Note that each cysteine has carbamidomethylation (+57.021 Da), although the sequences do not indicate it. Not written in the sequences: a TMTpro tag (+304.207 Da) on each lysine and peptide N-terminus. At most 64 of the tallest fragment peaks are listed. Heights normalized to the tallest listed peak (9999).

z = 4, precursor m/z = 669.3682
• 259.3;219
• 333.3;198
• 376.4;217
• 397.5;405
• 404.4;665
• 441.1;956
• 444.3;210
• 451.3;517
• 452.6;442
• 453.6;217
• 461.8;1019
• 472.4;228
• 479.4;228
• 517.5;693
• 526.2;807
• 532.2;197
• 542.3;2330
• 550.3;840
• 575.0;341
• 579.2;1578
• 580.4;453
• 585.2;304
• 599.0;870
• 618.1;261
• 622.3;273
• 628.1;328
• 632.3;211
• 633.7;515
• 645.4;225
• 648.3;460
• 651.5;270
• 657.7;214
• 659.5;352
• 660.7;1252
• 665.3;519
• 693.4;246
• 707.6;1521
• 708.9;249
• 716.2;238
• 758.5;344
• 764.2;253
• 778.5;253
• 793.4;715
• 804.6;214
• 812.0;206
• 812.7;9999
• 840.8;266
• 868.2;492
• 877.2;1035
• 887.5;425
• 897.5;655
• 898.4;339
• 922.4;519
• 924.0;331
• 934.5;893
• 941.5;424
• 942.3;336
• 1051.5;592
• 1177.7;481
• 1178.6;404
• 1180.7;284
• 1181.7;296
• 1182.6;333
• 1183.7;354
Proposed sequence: SSADQEEPLPHELRPLPVLSR, very strong
PTMs: only the fixed ones | Formula: C111[13C]7H193N31[15N]2O37 | Error: +1.0 ppm | Share of listed intensity explained: 53% | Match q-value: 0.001 | Protein's organism: Homo sapiens | Measured neutral mass: 2673.444 Da
Peak assignments: {"a2": 451.3, "b6 2+": 461.8, "b2": 479.4, "y9 2+ or b7 2+": 526.2, "y14 3+": 542.3, "b3": 550.3, "y15-H2O 3+": 579.2, "y12 2+": 707.6, "b5": 793.4, "y14 2+": 812.7, "y15 2+": 877.2, "b6": 922.4, "y16 2+": 941.5, "b7": 1051.5}

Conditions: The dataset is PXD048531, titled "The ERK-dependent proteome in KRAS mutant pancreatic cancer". Sample species: Homo sapiens. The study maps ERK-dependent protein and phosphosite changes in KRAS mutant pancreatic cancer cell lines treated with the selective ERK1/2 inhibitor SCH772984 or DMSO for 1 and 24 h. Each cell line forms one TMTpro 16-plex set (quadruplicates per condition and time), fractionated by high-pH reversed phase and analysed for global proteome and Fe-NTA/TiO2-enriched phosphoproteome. Urea lysis, reduction/alkylation, LysC/trypsin digestion, TMTpro 16-plex labelling, high-pH RP fractionation (24 proteome fractions; Fe-NTA then TiO2 phosphoenrichment), nanoLC C18 120 min on Orbitrap Fusion Lumos, SPS-MS3 for proteome, HCD MS2 for phosphoproteome. The sample: material: cultured cells; health: pancreatic ductal adenocarcinoma (KRAS mutant); extract: total peptides (global proteome); multiplexed conditions: SCH772984 1 uM vs vehicle (DMSO), 1 h and 24 h; fraction: 16. Proteins were cut into peptides with trypsin. Instrument and fragmentation method: Orbitrap Fusion Lumos, CID. Fragment tolerance: 0.5 m/z.